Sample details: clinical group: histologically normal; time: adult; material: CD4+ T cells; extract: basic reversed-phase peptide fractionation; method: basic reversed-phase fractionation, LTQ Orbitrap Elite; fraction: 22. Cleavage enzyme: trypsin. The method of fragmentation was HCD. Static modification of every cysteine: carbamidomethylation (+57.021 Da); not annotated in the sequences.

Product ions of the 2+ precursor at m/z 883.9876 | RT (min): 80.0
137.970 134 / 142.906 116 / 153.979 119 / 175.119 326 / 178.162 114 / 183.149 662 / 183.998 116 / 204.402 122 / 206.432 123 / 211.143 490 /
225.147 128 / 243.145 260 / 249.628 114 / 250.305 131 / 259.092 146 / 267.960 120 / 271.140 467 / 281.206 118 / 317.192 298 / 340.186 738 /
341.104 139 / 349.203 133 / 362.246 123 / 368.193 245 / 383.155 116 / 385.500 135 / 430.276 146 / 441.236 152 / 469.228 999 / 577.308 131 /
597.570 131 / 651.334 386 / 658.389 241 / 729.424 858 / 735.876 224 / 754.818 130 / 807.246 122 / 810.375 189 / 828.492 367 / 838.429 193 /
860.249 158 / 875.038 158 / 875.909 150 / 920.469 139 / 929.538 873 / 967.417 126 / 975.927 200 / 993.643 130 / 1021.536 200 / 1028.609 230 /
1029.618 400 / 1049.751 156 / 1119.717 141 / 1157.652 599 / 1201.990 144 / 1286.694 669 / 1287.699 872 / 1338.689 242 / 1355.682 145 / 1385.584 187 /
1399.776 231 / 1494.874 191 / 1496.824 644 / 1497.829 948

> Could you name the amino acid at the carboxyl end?
That is arginine (R).

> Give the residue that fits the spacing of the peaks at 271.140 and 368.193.
The separation is 97.053, consistent with proline (P) at residue mass 97.053.

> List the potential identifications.
(+43.01)-GGLPLEEVTVAEVLAAR
Match confidence: almost certain, 99%

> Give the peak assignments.
469.228: internal-PLEE, 1497.829: y14 isotope, 929.538: y9, 1287.699: y12 isotope, 729.424: y7, 340.186: internal-PLE, 1286.694: y12, 1496.824: y14, 1157.652: y11, 271.140: b3, 828.492: y8, 175.119: y1, 317.192: y3, 243.145: a3, 368.193: b4, 658.389: y6, 1399.776: y13, 1028.609: y10, 838.429: b8, 430.276: y4

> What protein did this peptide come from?
Arylsulfatase A (ARSA, P15289), residues 98 to 114.

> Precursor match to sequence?
The expected m/z is 883.9860, making the error +1.8 ppm.